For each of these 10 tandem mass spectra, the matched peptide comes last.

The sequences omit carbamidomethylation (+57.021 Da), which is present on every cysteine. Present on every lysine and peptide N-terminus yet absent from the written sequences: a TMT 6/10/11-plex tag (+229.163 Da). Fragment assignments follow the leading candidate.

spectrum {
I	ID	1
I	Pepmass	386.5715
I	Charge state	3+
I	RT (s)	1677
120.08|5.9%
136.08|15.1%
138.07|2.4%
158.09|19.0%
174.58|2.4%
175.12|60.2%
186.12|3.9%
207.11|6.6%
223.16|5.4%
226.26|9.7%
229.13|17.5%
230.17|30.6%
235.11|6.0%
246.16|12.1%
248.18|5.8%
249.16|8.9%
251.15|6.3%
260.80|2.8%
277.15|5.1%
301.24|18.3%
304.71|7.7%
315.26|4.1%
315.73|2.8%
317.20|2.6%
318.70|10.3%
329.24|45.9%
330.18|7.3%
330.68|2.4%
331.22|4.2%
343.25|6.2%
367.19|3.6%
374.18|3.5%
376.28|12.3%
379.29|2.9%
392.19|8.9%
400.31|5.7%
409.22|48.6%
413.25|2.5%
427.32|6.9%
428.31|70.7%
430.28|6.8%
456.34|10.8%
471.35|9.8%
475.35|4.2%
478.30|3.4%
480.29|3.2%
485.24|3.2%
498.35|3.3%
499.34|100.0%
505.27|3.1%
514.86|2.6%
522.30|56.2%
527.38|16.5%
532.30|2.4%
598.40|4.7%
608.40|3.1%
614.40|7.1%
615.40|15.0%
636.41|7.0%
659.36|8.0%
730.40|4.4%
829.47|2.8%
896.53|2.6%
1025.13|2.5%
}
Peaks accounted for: 175.12 y1 +R; 246.16 y2 +A; 409.22 y3 +Y; 522.30 y4 +L; 659.36 y5 +H; 330.18 y5²⁺; 730.40 y6 +A; 829.47 y7 +V; 329.24 b1 +V; 428.31 b2 +V; 499.34 b3 +A; 636.41 b4 +H; 318.70 b4²⁺; 158.09 y1-NH3; 229.13 y2-NH3; 392.19 y3-NH3; 505.27 y4-NH3; 301.24 a1; 400.31 a2; 471.35 a3; 207.11 int(YA-CO); 223.16 int(HL-CO); 235.11 int(YA); 249.16 int(LY-CO); 251.15 int(HL); 277.15 int(LY); 136.08 Imm-Y; 230.17 cleaved tag
ID: VVAHLYAR (confident, 99%)
PTMs: only the fixed ones
Calculated monoisotopic mass: 1156.6920 Da

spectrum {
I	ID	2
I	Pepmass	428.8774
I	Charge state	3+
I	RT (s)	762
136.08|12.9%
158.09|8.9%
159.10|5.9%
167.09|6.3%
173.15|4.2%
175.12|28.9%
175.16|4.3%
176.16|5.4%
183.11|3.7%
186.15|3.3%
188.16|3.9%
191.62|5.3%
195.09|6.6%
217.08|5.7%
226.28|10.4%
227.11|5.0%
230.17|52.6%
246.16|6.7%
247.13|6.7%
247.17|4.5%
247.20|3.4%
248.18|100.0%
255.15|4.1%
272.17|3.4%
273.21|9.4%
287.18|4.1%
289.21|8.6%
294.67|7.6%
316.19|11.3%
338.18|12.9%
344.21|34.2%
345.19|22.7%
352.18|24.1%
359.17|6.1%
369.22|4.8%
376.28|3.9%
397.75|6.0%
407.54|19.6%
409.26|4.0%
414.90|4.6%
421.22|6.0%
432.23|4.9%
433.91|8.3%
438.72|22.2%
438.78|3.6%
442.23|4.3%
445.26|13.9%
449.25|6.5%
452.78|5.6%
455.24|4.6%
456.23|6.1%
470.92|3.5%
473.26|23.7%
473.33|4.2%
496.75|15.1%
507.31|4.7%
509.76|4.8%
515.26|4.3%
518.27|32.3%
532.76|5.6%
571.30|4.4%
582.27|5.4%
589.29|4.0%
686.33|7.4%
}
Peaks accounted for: 175.12 y1 +R; 338.18 y2 +Y; 582.27 y4 +PM(ox); 345.19 b1 +D; 432.23 b2 +S; 294.67 b3²⁺ +R; 352.18 b4²⁺ +D; 158.09 y1-NH3; 421.22 y3-CH4SO; 518.27 y4-CH4SO; 571.30 b3-NH3; 686.33 b4-NH3; 407.54 prec-CH4SO³⁺; 359.17 int(SRD); 136.08 Imm-Y; 230.17 cleaved tag
ID: DSRDPM(ox)YR (confident, 99%)
PTMs: oxidation on M6
Calculated monoisotopic mass: 1283.6131 Da

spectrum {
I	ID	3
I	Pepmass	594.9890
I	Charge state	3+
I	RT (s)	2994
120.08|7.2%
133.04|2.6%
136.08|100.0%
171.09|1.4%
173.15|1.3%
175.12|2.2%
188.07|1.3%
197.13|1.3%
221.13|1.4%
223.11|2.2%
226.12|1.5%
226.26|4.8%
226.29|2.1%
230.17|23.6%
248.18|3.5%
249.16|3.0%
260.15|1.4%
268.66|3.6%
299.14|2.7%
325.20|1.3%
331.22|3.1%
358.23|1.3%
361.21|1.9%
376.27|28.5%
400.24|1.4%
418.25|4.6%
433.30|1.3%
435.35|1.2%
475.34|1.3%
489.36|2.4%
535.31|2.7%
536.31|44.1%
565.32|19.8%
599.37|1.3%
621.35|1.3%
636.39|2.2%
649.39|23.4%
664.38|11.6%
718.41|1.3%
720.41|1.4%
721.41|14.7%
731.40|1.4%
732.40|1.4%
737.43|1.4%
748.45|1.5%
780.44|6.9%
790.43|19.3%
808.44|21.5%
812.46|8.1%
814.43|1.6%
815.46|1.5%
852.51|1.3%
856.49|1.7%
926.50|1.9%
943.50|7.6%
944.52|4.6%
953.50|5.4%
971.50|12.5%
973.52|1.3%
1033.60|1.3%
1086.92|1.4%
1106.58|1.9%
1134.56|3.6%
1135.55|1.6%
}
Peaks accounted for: 376.27 y1 +K; 536.31 y2 +C; 268.66 y2²⁺; 649.39 y3 +L; 325.20 y3²⁺; 812.46 y4 +Y; 331.22 b1 +T; 418.25 b2 +S; 565.32 b3 +F; 664.38 b4 +V; 721.41 b5 +G; 808.44 b6 +S; 971.50 b7 +Y; 1134.56 b8 +Y; 260.15 y2-NH3²⁺; 400.24 b2-H2O; 790.43 b6-H2O; 953.50 b7-H2O; 636.39 a4; 780.44 a6; 943.50 a7; 120.08 Imm-F; 133.04 Imm-C(cam); 136.08 Imm-Y; 230.17 cleaved tag
ID: TSFVGSYYLCK (confident, 99%)
PTMs: only the fixed ones
Calculated monoisotopic mass: 1781.9428 Da

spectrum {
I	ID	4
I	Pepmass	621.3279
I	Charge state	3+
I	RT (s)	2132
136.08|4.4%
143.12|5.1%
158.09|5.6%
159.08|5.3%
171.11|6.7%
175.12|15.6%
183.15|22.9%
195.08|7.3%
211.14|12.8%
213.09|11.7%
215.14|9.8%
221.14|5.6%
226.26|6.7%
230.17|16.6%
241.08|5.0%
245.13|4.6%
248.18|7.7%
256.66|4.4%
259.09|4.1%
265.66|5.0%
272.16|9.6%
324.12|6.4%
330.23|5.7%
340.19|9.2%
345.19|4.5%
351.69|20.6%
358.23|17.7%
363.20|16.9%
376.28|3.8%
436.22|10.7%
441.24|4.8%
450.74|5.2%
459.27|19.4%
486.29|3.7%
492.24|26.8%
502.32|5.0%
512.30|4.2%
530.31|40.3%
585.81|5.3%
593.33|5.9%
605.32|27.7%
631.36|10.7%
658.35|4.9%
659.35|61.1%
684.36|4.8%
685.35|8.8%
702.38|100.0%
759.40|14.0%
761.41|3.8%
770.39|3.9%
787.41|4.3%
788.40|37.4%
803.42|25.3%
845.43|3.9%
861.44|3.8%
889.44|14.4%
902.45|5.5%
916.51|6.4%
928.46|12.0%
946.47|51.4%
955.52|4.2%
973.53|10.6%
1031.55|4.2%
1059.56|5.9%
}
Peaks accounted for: 175.12 y1 +R; 363.20 y3 +TS; 492.24 y4 +E; 605.32 y5 +L; 702.38 y6 +P; 351.69 y6²⁺; 803.42 y7 +T; 916.51 y8 +L; 973.53 y9 +G; 358.23 b1 +Q; 459.27 b2 +T; 530.31 b3 +A; 659.35 b4 +E; 788.40 b5 +E; 889.44 b6 +T; 946.47 b7 +G; 1059.56 b8 +L; 158.09 y1-NH3; 245.13 y2-NH3; 345.19 y3-H2O; 684.36 y6-H2O; 685.35 y6-NH3; 955.52 y9-H2O; 512.30 b3-H2O; 770.39 b5-H2O; 928.46 b7-H2O; 330.23 a1; 502.32 a3; 631.36 a4; 861.44 a6; 1031.55 a8; 143.12 int(GL-CO); 159.08 int(TG); 171.11 int(GL); 183.15 int(PL-CO); 211.14 int(PL); 215.14 int(LT); 241.08 int(EE-H2O); 259.09 int(EE); 272.16 int(TGL); 340.19 int(PLE); 230.17 cleaved tag
ID: QTAEETGLTPLETSR (confident, 99%)
PTMs: only the fixed ones
Calculated monoisotopic mass: 1860.9632 Da

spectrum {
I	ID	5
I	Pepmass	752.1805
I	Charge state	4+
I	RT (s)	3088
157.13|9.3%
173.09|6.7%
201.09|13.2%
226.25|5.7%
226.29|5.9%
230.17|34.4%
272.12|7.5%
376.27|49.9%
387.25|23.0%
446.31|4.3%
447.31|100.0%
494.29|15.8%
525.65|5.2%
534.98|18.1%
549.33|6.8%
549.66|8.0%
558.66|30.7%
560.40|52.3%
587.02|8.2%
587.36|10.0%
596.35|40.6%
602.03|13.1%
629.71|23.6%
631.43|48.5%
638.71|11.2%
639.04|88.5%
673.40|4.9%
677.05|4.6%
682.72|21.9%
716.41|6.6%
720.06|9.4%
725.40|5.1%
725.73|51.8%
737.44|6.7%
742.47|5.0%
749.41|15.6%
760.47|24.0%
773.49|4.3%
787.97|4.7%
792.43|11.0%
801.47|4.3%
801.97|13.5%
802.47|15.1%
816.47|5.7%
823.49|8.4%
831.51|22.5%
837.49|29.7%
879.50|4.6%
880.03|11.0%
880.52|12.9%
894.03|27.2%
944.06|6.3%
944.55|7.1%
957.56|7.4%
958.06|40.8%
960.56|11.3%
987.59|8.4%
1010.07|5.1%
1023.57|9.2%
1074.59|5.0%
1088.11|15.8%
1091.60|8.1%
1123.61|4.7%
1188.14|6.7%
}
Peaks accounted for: 376.27 y1 +K; 447.31 y2 +A; 560.40 y3 +L; 631.43 y4 +A; 760.47 y5 +E; 831.51 y6 +A; 960.56 y7 +E; 1091.60 y8 +M; 1010.07 y14²⁺; 773.49 b3 +AKD; 387.25 b3²⁺; 987.59 b5 +VD; 494.29 b5²⁺; 737.44 b7²⁺ +KE; 801.97 b8²⁺ +E; 534.98 b8³⁺; 837.49 b9²⁺ +A; 558.66 b9³⁺; 894.03 b10²⁺ +L; 596.35 b10³⁺; 958.06 b11²⁺ +Q; 639.04 b11³⁺; 1023.57 b12²⁺ +M; 682.72 b12³⁺; 1088.11 b13²⁺ +E; 725.73 b13³⁺; 1123.61 b14²⁺ +A; 749.41 b14³⁺; 1188.14 b15²⁺ +E; 792.43 b15³⁺; 742.47 y5-H2O; 173.09 int(EA-CO); 201.09 int(EA); 272.12 int(AEA); 230.17 cleaved tag; 802.47 b8²⁺ 13C
ID: AKDVDKEEALQMEAEALAK (confident, 99%)
PTMs: only the fixed ones
Calculated monoisotopic mass: 3004.6926 Da

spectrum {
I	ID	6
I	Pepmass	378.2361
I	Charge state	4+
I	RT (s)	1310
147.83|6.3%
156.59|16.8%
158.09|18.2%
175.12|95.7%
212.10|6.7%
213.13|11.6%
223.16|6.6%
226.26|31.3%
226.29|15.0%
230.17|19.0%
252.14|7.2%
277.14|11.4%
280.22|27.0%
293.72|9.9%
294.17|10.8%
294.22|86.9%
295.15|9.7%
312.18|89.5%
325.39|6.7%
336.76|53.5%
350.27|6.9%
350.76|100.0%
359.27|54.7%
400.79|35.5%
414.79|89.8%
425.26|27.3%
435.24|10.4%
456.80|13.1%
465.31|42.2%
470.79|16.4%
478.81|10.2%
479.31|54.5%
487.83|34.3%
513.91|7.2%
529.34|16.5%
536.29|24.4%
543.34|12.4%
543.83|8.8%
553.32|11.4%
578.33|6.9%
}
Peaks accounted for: 175.12 y1 +R; 312.18 y2 +H; 156.59 y2²⁺; 425.26 y3 +I; 213.13 y3²⁺; 553.32 y4 +Q; 294.22 b1²⁺ +K; 350.76 b2²⁺ +L; 414.79 b3²⁺ +Q; 479.31 b4²⁺ +E; 543.34 b5²⁺ +Q; 158.09 y1-NH3; 295.15 y2-NH3; 536.29 y4-NH3; 470.79 b4-NH3²⁺; 230.17 cleaved tag
ID: KLQEQIHR (confident, 99%)
PTMs: only the fixed ones
Calculated monoisotopic mass: 1508.9193 Da

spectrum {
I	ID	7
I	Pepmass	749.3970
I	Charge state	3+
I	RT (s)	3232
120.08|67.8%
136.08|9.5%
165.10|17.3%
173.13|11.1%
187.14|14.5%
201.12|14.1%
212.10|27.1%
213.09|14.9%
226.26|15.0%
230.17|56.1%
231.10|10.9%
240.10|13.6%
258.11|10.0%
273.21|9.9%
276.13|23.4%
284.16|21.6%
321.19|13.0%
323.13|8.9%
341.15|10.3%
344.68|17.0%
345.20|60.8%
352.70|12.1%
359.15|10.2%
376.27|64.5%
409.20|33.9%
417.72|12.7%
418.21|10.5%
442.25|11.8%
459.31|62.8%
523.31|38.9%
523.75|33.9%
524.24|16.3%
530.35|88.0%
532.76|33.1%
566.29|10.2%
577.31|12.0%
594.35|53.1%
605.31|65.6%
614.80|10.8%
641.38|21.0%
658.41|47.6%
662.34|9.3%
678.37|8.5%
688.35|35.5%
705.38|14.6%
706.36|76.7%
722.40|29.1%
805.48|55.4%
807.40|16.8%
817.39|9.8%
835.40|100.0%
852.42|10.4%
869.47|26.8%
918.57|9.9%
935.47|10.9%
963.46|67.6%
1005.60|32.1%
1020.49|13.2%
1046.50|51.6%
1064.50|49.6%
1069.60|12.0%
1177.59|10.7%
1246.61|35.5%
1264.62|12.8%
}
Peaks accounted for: 376.27 y1 +K; 523.31 y2 +M(ox); 594.35 y3 +A; 722.40 y4 +Q; 869.47 y5 +F; 1069.60 y7 +SL; 345.20 b1 +D; 442.25 b2 +P; 605.31 b3 +Y; 706.36 b4 +T; 835.40 b5 +E; 963.46 b6 +Q; 1064.50 b7 +T; 1177.59 b8 +I; 1264.62 b9 +S; 459.31 y2-CH4SO; 530.35 y3-CH4SO; 658.41 y4-CH4SO; 705.38 y4-NH3; 805.48 y5-CH4SO; 1005.60 y7-CH4SO; 688.35 b4-H2O; 817.39 b5-H2O; 1046.50 b7-H2O; 1246.61 b9-H2O; 577.31 a3; 678.37 a4; 807.40 a5; 935.47 a6; 173.13 int(IS-CO); 201.12 int(IS); 213.09 int(TE-H2O); 231.10 int(TE); 240.10 int(EQ-H2O); 258.11 int(EQ); 276.13 int(FQ); 341.15 int(TEQ-H2O); 359.15 int(TEQ); 120.08 Imm-F; 136.08 Imm-Y; 230.17 cleaved tag
ID: DPYTEQTISLFQAM(ox)K (confident, 99%)
PTMs: oxidation on M14
Calculated monoisotopic mass: 2245.1706 Da

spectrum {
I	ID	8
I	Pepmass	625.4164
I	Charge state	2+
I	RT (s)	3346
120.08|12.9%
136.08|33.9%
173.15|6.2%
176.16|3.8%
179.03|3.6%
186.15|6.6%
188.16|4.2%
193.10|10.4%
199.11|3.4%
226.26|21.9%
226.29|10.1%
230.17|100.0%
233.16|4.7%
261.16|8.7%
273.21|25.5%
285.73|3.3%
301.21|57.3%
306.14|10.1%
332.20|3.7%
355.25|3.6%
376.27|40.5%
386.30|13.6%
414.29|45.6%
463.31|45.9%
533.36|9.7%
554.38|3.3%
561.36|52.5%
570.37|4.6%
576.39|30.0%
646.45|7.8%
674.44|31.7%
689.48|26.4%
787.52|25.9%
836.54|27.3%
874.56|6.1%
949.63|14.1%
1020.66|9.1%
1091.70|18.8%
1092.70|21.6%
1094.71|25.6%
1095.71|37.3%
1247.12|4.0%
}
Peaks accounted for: 376.27 y1 +K; 463.31 y2 +S; 576.39 y3 +L; 689.48 y4 +L; 836.54 y5 +F; 949.63 y6 +L; 301.21 b1 +A; 414.29 b2 +L; 561.36 b3 +F; 674.44 b4 +L; 787.52 b5 +L; 874.56 b6 +S; 273.21 a1; 386.30 a2; 533.36 a3; 646.45 a4; 233.16 int(LF-CO); 261.16 int(LF); 120.08 Imm-F; 230.17 cleaved tag
ID: ALFLLSK (confident, 99%)
PTMs: only the fixed ones
Calculated monoisotopic mass: 1248.8211 Da

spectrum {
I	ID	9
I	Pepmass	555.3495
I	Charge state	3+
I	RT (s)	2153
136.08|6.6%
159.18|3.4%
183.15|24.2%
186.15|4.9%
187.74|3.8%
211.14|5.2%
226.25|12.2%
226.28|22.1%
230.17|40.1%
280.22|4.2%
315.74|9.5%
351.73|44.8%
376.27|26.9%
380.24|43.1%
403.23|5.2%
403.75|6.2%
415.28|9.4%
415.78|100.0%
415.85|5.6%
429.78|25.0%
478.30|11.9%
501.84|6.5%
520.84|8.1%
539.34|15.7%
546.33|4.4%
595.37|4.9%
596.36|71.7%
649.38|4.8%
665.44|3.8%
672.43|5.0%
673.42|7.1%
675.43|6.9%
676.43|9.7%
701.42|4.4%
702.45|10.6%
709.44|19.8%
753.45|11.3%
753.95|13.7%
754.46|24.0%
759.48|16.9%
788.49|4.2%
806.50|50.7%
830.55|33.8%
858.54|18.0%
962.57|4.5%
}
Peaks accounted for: 376.27 y1 +K; 539.34 y2 +Y; 596.36 y3 +G; 709.44 y4 +I; 806.50 y5 +P; 403.75 y5²⁺; 702.45 b2 +KD; 351.73 b2²⁺; 759.48 b3 +G; 380.24 b3²⁺; 858.54 b4 +V; 429.78 b4²⁺; 478.30 b5²⁺ +P; 830.55 a4; 183.15 int(PI-CO); 211.14 int(PI); 136.08 Imm-Y; 230.17 cleaved tag
ID: KDGVPIGYK (confident, 99%)
PTMs: only the fixed ones
Calculated monoisotopic mass: 1663.0277 Da

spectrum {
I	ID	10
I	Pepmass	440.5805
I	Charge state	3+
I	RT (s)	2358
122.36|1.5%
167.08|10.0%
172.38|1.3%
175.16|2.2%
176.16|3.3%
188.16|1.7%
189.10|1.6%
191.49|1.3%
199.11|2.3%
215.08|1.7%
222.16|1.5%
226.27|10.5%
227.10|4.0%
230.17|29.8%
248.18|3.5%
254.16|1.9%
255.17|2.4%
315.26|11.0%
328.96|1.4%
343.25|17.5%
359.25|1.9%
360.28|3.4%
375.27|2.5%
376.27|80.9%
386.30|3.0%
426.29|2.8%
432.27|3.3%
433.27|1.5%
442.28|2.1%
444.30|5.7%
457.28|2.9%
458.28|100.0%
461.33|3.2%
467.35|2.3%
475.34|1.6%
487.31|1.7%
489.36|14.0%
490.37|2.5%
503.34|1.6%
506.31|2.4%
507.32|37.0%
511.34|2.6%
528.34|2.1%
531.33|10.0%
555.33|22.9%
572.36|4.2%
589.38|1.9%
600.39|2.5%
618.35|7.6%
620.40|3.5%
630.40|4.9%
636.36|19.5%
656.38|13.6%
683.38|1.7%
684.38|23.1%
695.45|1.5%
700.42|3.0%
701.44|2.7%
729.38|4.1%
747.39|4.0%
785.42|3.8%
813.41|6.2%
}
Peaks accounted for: 376.27 y1 +K; 507.32 y2 +M; 254.16 y2²⁺; 636.36 y3 +E; 343.25 b1 +L; 458.28 b2 +D; 555.33 b3 +P; 684.38 b4 +E; 813.41 b5 +E; 359.25 y1-NH3; 618.35 y3-H2O; 747.39 y4-H2O; 315.26 a1; 656.38 a4; 785.42 a5; 199.11 int(PE-CO); 227.10 int(PE); 230.17 cleaved tag
ID: LDPEEMK (confident, 99%)
PTMs: only the fixed ones
Calculated monoisotopic mass: 1318.7208 Da

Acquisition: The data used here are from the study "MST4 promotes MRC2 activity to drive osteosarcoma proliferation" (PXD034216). Sample species: Homo sapiens. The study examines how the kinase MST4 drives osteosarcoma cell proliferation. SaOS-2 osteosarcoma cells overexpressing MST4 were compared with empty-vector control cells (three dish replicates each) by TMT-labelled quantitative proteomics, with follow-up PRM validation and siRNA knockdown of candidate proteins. Digestion was done with trypsin. Mass spectrometer Orbitrap Fusion, fragmentation HCD.